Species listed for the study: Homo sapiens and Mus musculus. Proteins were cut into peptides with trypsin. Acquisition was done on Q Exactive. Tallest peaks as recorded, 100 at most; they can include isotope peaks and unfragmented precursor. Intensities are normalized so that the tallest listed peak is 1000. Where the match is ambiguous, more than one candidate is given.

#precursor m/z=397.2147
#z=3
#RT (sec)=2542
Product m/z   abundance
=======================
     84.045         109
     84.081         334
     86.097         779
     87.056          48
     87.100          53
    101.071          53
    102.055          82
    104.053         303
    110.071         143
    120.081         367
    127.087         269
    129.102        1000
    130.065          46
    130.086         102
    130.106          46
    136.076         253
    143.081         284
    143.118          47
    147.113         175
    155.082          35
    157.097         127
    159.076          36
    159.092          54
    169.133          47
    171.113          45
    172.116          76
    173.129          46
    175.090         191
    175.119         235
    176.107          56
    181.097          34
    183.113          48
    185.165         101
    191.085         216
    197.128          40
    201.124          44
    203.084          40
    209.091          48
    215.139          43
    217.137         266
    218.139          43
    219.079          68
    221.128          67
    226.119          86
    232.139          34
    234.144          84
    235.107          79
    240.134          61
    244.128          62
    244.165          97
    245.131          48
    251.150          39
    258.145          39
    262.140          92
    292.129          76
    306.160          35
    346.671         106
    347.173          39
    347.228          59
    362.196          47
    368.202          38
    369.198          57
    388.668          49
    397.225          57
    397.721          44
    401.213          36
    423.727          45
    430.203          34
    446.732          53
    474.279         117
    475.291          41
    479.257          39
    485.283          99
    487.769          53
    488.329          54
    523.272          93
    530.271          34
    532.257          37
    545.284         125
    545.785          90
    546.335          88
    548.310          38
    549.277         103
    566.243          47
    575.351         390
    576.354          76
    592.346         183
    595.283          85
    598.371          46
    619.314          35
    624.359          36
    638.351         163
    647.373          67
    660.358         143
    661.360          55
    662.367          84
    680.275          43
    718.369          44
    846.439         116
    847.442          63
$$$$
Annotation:
| m/z | ion |
|---|---|
| 129.102 | y1-H2O |
| 84.081 | Imm-K-NH3 |
| 147.113 | y1 |
| 660.358 | y5 |
| 545.284 | y8++ |
| 474.279 | y4 |
| 846.439 | y6 |
| 130.086 | y1-NH3 |
| 545.785 | y8++ isotope |
| 847.442 | y6 isotope |
| 661.360 | y5 isotope |
| 159.092 | Imm-W |
| 487.769 | y7++ |
| 87.056 | Imm-N |
| 130.106 | y1-H2O isotope |
| 423.727 | y6++ |
| 479.257 | y7-NH3++ |
Top candidate: VDKWWGNRK via the M+1 peak
Match confidence: fairly high, 90%
Not ruled out: SPLHMAAIHGR (very low, 5%)
The evidence is split between these peptides.
Modifications: none; Calculated mass: 1187.6200 Da; Intensity explained: 24%; Observed mass: 1188.622 Da (M+1 peak)